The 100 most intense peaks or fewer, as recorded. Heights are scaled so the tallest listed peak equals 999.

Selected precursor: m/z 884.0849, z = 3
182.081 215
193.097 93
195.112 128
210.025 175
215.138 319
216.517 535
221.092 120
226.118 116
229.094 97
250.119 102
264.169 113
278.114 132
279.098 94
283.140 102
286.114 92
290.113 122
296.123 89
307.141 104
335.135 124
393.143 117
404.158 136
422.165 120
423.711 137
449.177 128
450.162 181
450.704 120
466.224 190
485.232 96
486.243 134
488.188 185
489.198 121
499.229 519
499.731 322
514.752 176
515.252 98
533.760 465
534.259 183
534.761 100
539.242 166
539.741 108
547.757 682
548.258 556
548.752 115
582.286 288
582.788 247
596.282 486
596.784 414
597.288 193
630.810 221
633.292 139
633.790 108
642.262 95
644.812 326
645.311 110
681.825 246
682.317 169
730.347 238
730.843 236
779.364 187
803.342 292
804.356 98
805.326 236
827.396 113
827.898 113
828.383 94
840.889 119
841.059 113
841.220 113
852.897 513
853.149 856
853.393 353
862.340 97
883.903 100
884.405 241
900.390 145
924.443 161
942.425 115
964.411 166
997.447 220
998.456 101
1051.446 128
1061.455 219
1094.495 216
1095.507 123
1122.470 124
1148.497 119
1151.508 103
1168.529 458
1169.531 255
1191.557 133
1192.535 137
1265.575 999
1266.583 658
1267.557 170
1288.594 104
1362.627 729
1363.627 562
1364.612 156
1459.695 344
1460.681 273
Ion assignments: 193.097 (a2), 195.112 (int PP), 215.138 (y2), 221.092 (b2), 226.118 (int PQ), 283.140 (int GPQ), 450.704 (b8(2+)), 499.229 (b9(2+)), 499.731 (b9(2+)+i), 539.242 (b10-17(2+)), 539.741 (b10-17(2+)+i), 547.757 (b10(2+)), 548.258 (b10(2+)+i), 596.282 (b11(2+)), 596.784 (b11(2+)+i), 597.288 (b11(2+)+2i), 633.292 (y12(2+)), 633.790 (y12(2+)+i), 644.812 (b12(2+)), 645.311 (b12(2+)+i), 681.825 (y13(2+)), 730.347 (y14(2+)), 730.843 (y14(2+)+i), 779.364 (y8), 803.342 (b7), 827.396 (y16(2+)), 827.898 (y16(2+)+i), 900.390 (b8), 924.443 (y18(2+)), 942.425 (y9), 997.447 (b9), 998.456 (b9+i), 1094.495 (b10), 1095.507 (b10+i), 1168.529 (y11), 1169.531 (y11+i), 1191.557 (b11), 1265.575 (y12), 1266.583 (y12+i), 1288.594 (b12), 1362.627 (y13), 1363.627 (y13+i), 1459.695 (y14)
Call: YGPQYGHPPPPPPPPEYGPHADSPV 0.99
Elemental formula: C125H168N30O35 | Monoisotopic mass: 2649.2288 Da | Precursor error: +1.5 ppm | Intensity explained: 54% | Bond coverage: 12 of 24 | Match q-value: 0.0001 | Protein: Heterogeneous nuclear ribonucleoprotein L (HNRNPL, P14866) | Organism: Homo sapiens | Precursor neutral mass: 2649.233 Da

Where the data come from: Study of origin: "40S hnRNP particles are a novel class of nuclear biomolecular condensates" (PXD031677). The sample material stems from Homo sapiens. Proteins were subjected to digestion with trypsin.